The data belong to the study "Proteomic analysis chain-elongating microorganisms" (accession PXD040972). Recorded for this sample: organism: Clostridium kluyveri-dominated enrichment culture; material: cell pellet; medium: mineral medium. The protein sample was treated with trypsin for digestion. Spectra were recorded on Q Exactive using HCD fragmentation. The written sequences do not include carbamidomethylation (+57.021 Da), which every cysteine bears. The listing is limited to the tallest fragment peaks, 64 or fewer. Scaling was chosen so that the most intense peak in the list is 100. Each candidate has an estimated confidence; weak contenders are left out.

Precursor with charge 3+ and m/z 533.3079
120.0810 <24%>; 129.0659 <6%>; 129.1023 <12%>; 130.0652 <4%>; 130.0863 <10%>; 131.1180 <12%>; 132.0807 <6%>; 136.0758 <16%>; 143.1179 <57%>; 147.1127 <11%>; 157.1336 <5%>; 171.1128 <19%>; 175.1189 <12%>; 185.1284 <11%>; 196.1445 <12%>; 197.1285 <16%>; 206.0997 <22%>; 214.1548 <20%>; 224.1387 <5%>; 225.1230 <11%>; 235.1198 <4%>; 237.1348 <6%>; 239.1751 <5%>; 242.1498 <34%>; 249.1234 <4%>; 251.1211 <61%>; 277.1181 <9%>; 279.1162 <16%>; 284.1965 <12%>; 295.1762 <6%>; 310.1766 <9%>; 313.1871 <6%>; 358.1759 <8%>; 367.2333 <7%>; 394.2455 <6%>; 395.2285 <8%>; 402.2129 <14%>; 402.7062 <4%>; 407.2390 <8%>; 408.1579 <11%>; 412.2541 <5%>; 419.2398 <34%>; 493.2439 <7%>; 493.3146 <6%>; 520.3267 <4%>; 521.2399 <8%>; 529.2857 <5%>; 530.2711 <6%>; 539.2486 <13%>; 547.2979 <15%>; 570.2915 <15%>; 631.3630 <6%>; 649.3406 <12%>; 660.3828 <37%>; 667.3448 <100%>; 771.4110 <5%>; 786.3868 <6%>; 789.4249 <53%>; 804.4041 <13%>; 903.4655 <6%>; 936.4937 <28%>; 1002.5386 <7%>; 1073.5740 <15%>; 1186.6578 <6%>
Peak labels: 129.10 -> y1-H2O | 130.09 -> y1-NH3 | 136.08 -> immonium Y | 143.12 -> a2 | 147.11 -> y1 | 171.11 -> b2 | 284.20 -> b3 | 310.18 -> y2 | 313.19 -> internal QIA | 358.18 -> internal PPY | 394.25 -> b4-H2O | 395.23 -> b4-NH3 | 402.71 -> y6++ | 407.24 -> internal AVVH | 412.25 -> b4 | 521.24 -> internal PPYY | 570.29 -> y4 | 667.34 -> y5 | 804.40 -> y6 | 903.47 -> y7 | 1002.54 -> y8 | 1073.57 -> y9 | 1186.66 -> y10
Possible identities:
#1 GLIQIAVVHPPYYK | 99%
Formula: C78H120N18O18 | Calculated monoisotopic mass: 1596.9028 Da | Mass error: -0.6 ppm | Explained intensity: 38% | Backbone bonds with an ion: 11 of 13 | Order not fixed by the main ion series: G1-L2, P11-Y12